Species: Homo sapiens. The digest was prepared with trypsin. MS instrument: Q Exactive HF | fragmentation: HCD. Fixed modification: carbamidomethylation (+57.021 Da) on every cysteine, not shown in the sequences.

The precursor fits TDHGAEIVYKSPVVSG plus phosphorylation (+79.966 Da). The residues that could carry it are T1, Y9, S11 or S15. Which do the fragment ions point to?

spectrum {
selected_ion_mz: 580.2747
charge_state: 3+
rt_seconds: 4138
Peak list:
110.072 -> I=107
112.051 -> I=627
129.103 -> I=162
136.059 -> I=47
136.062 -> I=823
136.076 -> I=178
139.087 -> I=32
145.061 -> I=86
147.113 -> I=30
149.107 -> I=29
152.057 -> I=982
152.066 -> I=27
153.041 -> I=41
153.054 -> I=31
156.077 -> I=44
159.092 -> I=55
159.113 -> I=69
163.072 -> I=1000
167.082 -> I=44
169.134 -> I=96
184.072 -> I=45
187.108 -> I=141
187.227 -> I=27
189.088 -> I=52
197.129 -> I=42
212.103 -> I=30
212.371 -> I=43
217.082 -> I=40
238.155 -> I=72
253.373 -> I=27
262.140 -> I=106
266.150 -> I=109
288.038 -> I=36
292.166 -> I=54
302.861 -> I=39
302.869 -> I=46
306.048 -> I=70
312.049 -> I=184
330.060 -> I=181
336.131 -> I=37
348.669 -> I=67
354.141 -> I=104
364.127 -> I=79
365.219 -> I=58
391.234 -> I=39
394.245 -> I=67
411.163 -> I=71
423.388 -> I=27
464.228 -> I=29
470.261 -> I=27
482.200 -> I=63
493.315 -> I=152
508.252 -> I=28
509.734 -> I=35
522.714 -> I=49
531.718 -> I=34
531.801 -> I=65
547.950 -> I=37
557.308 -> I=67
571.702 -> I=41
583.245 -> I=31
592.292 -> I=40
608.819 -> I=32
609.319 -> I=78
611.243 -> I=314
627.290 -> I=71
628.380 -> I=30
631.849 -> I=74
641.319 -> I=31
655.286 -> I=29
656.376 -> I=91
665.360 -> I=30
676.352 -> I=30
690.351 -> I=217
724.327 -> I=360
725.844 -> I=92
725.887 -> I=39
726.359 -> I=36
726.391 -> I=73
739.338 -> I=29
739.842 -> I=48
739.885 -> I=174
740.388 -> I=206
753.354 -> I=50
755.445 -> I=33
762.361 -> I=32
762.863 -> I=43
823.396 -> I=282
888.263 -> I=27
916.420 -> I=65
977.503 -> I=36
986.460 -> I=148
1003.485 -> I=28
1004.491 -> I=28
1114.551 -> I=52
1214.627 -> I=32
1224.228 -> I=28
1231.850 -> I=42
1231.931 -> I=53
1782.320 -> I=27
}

The modification must be on S11, not on Y9, to fit b9 at 986.460 and b10 at 1114.551. S11, not S15, is consistent with y2 at 163.072, y3 at 262.140 and b13 2+ at 739.338. On the basis of b6 at 611.243, b7 at 724.327 and b9 at 986.460, the site that fits is S11, not T1. Answer: S11 (TDHGAEIVYKS(+79.97)PVVSG).

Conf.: secure
Fragment ions:
  110.072 H immonium
  136.076 Y immonium
  145.061 y2-H2O
  163.072 y2
  189.088 a2
  217.082 b2
  262.140 y3
  336.131 b3-H2O
  354.141 b3
  364.127 internal S(+79.97)PV
  391.234 internal VYK
  411.163 b4
  482.200 b5
  508.252 y9 2+
  583.245 a6
  592.292 b11-H3PO4 2+
  611.243 b6
  690.351 b13-H3PO4 2+
  724.327 b7
  739.338 b13 2+
  739.842 b13 2+ M+1
  739.885 b14-H3PO4 2+
  740.388 b14-H3PO4 2+ M+1
  753.354 y7
  823.396 b8
  916.420 y8
  986.460 b9
  1114.551 b10